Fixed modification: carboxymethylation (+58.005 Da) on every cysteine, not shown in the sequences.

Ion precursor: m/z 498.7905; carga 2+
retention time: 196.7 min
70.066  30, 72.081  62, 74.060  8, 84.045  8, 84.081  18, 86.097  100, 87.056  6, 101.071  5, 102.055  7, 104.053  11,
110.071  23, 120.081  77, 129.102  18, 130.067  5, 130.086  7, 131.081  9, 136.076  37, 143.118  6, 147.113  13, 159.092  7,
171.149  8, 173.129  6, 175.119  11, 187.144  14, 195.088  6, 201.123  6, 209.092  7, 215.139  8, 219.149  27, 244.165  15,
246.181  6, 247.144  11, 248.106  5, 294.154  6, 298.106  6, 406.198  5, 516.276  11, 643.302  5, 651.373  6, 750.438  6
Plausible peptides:
  VFVYIEVK, probability 60%
Neutral mass: 995.566 Da
Identified fragments:
70.066  30 = none, 72.081  62 = imm. V, 74.060  8 = none, 84.045  8 = imm. E-H2O, 84.081  18 = imm. K-NH3, 86.097  100 = imm. L/I, 87.056  6 = none, 101.071  5 = none, 102.055  7 = imm. E, 104.053  11 = none,
110.071  23 = none, 120.081  77 = imm. F, 129.102  18 = y1-H2O+, 130.067  5 = none, 130.086  7 = y1-NH3+, 131.081  9 = none, 136.076  37 = imm. Y, 143.118  6 = none, 147.113  13 = y1+, 159.092  7 = none,
171.149  8 = none, 173.129  6 = none, 175.119  11 = none, 187.144  14 = none, 195.088  6 = none, 201.123  6 = none, 209.092  7 = none, 215.139  8 = none, 219.149  27 = a2+, 244.165  15 = none,
246.181  6 = y2+, 247.144  11 = b2+, 248.106  5 = none, 294.154  6 = none, 298.106  6 = none, 406.198  5 = internal-YIE, 516.276  11 = none, 643.302  5 = none, 651.373  6 = y5+, 750.438  6 = y6+

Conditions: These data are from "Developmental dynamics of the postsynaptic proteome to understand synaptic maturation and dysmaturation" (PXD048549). Species in the dataset: Callithrix jacchus and Mus musculus. Recorded for this sample: health: normal; time: adult; extract: postsynaptic density fraction. Proteolysis: trypsin. Peptides were fragmented with HCD and the spectra were recorded on Q Exactive HF-X.